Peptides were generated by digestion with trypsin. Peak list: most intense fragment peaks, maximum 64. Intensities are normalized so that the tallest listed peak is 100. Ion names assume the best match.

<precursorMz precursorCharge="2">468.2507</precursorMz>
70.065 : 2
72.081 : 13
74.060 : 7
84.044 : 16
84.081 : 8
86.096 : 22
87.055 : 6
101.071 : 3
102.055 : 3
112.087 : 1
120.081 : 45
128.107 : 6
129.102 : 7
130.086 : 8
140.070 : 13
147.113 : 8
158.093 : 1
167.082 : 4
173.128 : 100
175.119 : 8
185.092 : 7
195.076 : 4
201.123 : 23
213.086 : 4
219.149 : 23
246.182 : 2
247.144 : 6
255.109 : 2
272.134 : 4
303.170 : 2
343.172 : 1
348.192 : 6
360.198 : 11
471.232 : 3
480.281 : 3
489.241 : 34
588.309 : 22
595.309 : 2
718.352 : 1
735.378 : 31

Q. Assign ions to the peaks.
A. a2+ (173.128), imm. F (120.081), y4+ (489.241), y6+ (735.378), b2+ (201.123), internal-FV-CO (219.149), y5+ (588.309), imm. L/I (86.096), imm. E-H2O (84.044), imm. V (72.081), y3+ (360.198), y1+ (175.119), internal-FV (247.144), imm. N (87.055), b3+ (348.192), y2-NH3+ (272.134), imm. E (102.055), y4-H2O+ (471.232), y3-NH3+ (343.172), y1-NH3+ (158.093), y6-NH3+ (718.352), imm. R-NH3 (112.087)

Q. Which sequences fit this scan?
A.
1. SIFVEANR | 99%

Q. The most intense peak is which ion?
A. The m/z 173.128 peak is a2+, meaning the first 2 residues (SI), charge 1+, minus CO.

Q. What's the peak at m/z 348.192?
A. For m/z 348.192, the assignment is b3+: the first 3 residues (SIF), charge 1+.

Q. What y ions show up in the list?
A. y1, y3, y4, y5 and y6.

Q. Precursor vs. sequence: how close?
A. The computed m/z is 468.2509; the error is therefore -0.4 ppm.